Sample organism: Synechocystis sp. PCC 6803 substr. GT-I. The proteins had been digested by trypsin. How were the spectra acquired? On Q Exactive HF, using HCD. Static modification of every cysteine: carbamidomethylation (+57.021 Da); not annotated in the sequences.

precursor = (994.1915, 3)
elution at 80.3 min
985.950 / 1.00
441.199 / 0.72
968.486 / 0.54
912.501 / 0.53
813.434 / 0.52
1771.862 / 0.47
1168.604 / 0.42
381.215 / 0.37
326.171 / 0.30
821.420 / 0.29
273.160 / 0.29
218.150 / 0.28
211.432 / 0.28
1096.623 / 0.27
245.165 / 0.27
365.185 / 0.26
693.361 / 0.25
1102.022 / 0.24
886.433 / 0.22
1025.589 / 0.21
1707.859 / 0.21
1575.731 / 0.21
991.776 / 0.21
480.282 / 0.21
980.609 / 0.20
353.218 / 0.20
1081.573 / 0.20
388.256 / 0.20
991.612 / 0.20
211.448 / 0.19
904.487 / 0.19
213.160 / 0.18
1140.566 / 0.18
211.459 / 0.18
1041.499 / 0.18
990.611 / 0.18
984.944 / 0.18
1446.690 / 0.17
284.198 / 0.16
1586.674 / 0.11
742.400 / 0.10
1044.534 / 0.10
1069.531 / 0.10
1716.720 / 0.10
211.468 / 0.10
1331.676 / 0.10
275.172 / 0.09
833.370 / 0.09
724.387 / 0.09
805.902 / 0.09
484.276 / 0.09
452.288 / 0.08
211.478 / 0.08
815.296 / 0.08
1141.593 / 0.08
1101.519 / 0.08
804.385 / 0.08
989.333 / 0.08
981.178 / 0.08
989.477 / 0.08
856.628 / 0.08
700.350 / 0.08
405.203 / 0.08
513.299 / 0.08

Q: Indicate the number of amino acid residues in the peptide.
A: Length: 27 residues.

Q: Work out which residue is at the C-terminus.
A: It is lysine (K).

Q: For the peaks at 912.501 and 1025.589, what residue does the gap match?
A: The separation is 113.088, consistent with leucine or isoleucine (L/I) at residue mass 113.084.

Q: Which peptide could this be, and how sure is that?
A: LVESLAEAVIALPVEDYSLFQNTLM(+15.99)AK (prob. 99%)

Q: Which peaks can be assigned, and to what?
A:
218.150: y2
365.185: y3
693.361: y6
821.420: y7
968.486: y8
1081.573: y9
1168.604: y10
1331.676: y11
1446.690: y12
1575.731: y13
1771.862: y15
886.433: y15(2+)
213.160: b2
742.400: b7
813.434: b8
912.501: b9
1025.589: b10
1096.623: b11
804.385: y7-NH3
904.487: y8-CH4SO
1707.859: y15-CH4SO
724.387: b7-H2O
284.198: int AVI
326.171: int PVE
441.199: int PVED

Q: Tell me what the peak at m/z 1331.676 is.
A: What appears at m/z 1331.676 is y11, namely the last 11 residues (YSLFQNTLMAK), charge 1+.

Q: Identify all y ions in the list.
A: y2, y3, y6, y7, y8, y9, y10, y11, y12, y13 and y15.